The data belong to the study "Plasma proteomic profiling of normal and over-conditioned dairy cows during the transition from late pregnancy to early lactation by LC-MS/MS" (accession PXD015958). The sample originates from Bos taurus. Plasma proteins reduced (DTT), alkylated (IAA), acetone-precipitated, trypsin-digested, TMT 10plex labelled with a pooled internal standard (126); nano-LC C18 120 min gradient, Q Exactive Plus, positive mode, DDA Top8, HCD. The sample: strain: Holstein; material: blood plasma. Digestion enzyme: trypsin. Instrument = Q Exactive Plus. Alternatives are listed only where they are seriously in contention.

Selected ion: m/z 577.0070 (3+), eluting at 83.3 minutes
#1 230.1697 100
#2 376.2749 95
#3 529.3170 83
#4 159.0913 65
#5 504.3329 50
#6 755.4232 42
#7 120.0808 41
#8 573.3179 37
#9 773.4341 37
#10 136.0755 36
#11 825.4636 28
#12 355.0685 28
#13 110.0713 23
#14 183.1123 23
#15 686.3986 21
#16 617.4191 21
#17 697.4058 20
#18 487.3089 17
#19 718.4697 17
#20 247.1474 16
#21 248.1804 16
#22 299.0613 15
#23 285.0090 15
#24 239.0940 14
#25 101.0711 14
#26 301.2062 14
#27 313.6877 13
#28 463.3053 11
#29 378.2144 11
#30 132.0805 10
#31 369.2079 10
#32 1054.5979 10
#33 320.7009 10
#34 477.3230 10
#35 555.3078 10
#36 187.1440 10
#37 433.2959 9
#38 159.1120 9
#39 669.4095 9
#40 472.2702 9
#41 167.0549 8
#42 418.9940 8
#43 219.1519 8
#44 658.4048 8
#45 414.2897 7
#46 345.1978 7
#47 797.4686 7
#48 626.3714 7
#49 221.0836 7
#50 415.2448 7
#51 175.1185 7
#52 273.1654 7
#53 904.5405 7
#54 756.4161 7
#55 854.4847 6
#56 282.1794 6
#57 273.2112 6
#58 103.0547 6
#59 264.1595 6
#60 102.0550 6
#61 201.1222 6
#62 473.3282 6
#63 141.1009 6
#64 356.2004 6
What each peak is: imm Q at 101.0711, imm W at 159.0913, cleaved tag at 230.1697, a1 at 273.2112, b1 at 301.2062, y1 at 376.2749, b2 at 414.2897, y2-NH3 at 487.3089, y2 at 504.3329, b3 at 529.3170, y3 at 617.4191, b4 at 626.3714, a5 at 669.4095, b5 at 697.4058, y4 at 718.4697, a6 at 797.4686, b6 at 825.4636, y5 at 904.5405
Suggested sequence: [TMT6plex]-ALDPAQWTIQK[TMT6plex] 99%
Mods: a TMT 6/10/11-plex tag on the N-terminus and a TMT 6/10/11-plex tag on K11 | Calculated mass: 1727.9976 Da | Mass error: +0.9 ppm | Intensity explained: 48% | Bond coverage: 10 of 10 | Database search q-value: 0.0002 | Observed mass: 1727.999 Da | Order not fixed by the main ion series: none